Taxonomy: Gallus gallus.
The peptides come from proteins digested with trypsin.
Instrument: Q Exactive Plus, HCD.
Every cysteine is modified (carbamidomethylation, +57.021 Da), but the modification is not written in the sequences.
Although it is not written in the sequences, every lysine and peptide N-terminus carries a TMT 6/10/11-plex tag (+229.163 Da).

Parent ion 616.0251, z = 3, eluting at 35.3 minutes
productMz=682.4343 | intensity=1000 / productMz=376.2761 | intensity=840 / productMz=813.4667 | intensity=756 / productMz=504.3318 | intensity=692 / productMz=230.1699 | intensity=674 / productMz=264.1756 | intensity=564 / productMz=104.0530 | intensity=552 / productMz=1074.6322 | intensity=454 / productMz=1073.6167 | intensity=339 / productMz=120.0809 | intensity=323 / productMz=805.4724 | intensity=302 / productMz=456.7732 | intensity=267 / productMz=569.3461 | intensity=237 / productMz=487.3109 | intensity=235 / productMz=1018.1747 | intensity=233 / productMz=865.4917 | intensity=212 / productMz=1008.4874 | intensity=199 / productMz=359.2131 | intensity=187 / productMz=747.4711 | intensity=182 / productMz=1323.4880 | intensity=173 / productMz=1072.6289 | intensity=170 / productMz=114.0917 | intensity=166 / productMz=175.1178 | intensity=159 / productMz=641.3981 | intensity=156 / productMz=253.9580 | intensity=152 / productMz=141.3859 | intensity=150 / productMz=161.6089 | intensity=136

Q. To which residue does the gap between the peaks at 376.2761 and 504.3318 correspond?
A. The interval measures 128.0557 and matches glutamine (Q), residue mass 128.0586.

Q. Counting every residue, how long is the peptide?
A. Residues: 12.

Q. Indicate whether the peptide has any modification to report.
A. No, nothing to report.

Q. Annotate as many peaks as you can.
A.
ion	m/z
y1 +K	376.2761
y2 +Q	504.3318
y5 +GML	805.4724
b1 +E	359.2131
b3 +PI	569.3461
b4 +L	682.4343
b5 +M	813.4667
y2-NH3	487.3109
imm(M)	104.0530
whole tag	230.1699

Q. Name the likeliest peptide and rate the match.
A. EPILMVEGMLQK (99%)

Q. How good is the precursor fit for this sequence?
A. m/z (calc) = 616.0243; error = +1.4 ppm.